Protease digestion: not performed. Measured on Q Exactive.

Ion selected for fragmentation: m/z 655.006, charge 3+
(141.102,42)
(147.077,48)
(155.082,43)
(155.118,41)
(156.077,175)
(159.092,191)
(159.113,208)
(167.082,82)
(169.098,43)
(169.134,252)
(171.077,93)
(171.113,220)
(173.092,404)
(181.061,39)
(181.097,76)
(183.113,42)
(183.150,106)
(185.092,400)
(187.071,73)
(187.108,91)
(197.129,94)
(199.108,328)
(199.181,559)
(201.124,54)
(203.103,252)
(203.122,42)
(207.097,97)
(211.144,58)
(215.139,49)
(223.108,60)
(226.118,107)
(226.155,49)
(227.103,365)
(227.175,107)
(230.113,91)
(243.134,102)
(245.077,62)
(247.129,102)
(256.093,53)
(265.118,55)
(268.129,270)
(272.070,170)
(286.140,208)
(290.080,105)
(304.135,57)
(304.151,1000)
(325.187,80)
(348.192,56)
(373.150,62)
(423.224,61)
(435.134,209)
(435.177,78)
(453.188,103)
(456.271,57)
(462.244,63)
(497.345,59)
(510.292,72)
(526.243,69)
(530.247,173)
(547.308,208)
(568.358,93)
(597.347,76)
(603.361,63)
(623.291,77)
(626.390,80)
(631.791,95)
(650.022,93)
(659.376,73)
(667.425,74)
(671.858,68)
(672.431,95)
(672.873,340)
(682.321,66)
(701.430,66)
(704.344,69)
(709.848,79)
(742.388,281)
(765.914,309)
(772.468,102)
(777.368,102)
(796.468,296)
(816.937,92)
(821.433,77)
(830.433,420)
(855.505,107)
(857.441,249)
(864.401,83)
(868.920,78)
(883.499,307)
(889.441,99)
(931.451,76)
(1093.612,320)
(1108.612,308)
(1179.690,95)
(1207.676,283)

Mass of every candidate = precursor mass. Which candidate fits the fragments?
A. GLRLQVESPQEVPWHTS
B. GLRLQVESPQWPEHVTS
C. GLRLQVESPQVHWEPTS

GLRLQVESPQVHWEPTS, candidate C.

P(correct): 99%
Assignments:
| m/z | ion |
|---|---|
| 159.09 | Imm-W |
| 171.11 | b2 |
| 207.10 | y2 |
| 286.14 | y3-H2O |
| 304.15 | y3 |
| 325.19 | internal-PQV |
| 435.18 | internal-HWE-H2O |
| 453.19 | internal-HWE |
| 462.24 | internal-PQVH |
| 568.36 | b5 |
| 667.43 | b6 |
| 672.87 | b12++ |
| 765.91 | b13++ |
| 777.37 | internal-PQVHWE |
| 796.47 | b7 |
| 821.43 | b14-H2O++ |
| 830.43 | b14++ |
| 855.51 | a8 |
| 883.50 | b8 |
| 1108.61 | b10 |
| 1179.69 | a11 |
| 1207.68 | b11 |